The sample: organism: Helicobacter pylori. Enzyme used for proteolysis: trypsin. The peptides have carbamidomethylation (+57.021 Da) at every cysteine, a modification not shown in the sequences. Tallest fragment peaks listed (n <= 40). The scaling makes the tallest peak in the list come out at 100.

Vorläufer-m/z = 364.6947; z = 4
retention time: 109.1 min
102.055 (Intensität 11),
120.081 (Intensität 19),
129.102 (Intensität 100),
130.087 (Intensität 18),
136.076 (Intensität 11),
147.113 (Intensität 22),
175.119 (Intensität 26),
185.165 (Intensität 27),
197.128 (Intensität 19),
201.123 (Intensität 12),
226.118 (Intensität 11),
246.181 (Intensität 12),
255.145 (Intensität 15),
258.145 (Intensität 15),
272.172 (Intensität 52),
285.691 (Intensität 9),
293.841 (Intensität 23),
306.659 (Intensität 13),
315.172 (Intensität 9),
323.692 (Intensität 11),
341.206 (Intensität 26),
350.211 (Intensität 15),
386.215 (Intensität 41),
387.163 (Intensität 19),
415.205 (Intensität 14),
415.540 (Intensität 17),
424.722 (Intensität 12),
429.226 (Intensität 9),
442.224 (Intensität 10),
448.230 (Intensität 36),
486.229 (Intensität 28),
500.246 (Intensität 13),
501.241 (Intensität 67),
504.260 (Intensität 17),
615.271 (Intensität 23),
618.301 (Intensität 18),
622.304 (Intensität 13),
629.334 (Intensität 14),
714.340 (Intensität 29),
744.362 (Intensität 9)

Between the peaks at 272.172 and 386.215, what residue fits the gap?
Measured gap 114.043 versus residue mass 114.043: a match to asparagine (N).

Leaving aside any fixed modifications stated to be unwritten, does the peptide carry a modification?
No, none to report.

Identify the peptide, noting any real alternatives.
LVDRDIDKDNPR
Confidence: 99%
Not ruled out: -

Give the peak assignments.
501.241 is y4, 272.172 is y2, 386.215 is y3, 448.230 is y11(3+), 486.229 is int VDRD, 185.165 is a2, 175.119 is y1, 387.163 is int DRD, 415.540 is y10(3+) M+1, 255.145 is y2-NH3, 629.334 is y5, 415.205 is y10(3+), 500.246 is int DRDI, 306.659 is y5-NH3(2+), 622.304 is y10(2+), 315.172 is y5(2+), 429.226 is y7(2+), 744.362 is y6

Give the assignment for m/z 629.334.
The ion y5 accounts for m/z 629.334: the last 5 residues (KDNPR), charge 1+.